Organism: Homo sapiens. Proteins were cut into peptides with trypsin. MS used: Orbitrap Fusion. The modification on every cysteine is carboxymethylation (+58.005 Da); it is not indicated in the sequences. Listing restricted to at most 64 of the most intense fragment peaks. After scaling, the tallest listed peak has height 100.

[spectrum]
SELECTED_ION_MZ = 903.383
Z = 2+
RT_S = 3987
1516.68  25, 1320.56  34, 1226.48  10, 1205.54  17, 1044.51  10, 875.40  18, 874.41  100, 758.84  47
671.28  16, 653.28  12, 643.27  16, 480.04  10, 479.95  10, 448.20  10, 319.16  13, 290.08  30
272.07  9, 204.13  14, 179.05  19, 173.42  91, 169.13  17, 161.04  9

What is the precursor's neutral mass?
1804.751 Da, calculated as (m/z − 1.00728) × 2.

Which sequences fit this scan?
CQPVDCGIPESIEN[+0.9840]GK
Confidence in the match: very strong, 99%

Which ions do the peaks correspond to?
y2 (204.13); b2-H2O (272.07); b2 (290.08); y3 (319.16); y4 (448.20); y14^2 (758.84); y8 (874.41); y10 (1044.51); y11 (1205.54); y12 (1320.56); y14 (1516.68)

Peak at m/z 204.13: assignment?
The peak at m/z 204.13 is y2: the last 2 residues (GK), charge 1+.

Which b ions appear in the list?
b2.

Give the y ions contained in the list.
y2, y3, y4, y8, y10, y11, y12 and y14.

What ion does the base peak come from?
Identity of m/z 874.41: y8 - the last 8 residues (PESIENGK), charge 1+.